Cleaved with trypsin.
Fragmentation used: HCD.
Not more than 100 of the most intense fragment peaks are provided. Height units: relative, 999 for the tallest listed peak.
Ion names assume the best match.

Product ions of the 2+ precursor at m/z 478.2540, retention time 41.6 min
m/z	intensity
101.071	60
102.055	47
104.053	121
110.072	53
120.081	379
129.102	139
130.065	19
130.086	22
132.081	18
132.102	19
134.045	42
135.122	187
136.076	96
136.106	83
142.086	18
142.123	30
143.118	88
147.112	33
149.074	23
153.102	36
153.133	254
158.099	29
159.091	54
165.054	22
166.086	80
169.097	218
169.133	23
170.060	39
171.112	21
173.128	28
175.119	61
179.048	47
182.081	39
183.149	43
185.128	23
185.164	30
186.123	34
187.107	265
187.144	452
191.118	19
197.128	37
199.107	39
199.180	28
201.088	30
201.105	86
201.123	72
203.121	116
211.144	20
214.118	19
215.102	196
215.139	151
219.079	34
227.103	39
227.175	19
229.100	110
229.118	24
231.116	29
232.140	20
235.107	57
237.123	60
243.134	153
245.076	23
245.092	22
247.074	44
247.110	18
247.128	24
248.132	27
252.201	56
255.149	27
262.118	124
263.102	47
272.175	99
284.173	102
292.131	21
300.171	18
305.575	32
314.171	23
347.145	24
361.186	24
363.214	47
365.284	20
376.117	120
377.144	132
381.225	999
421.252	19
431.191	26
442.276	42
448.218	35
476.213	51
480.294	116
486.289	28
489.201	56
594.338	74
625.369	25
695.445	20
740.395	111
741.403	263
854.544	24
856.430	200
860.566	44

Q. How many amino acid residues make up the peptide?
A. Peptide length = 8 residues.

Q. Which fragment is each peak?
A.
| m/z | ion |
|---|---|
| 153.133 | y1 +K(+6.02) |
| 284.173 | y2 +M |
| 381.225 | y3 +P |
| 480.294 | y4 +V |
| 594.338 | y5 +N |
| 741.403 | y6 +F |
| 856.430 | y7 +D |
| 215.102 | b2 +VD |
| 476.213 | b4 +FN |
| 135.122 | y1-H2O |
| 136.106 | y1-NH3 |
| 363.214 | y3-H2O |
| 232.140 | y4-NH3(2+) |
| 187.107 | a2 |
| 448.218 | a4 |
| 361.186 | int. FNV |
| 377.144 | int. DFN |
| 104.053 | immonium M |
| 120.081 | immonium F |

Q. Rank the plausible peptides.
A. VDFNVPMK(+6.02)
Conf.: 99%

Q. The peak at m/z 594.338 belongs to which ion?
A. The ion observed at m/z 594.338 is y5. It represents the last 5 residues (NVPMK), charge 1+.

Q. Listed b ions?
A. b2 and b4.

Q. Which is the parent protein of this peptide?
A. Phosphoglycerate kinase 1 (Pgk1, P09411), residues 23 to 30; the same sequence is also encoded elsewhere (other genes: 1).

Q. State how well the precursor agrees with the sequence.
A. Error -0.6 ppm vs. calculated m/z 478.2543.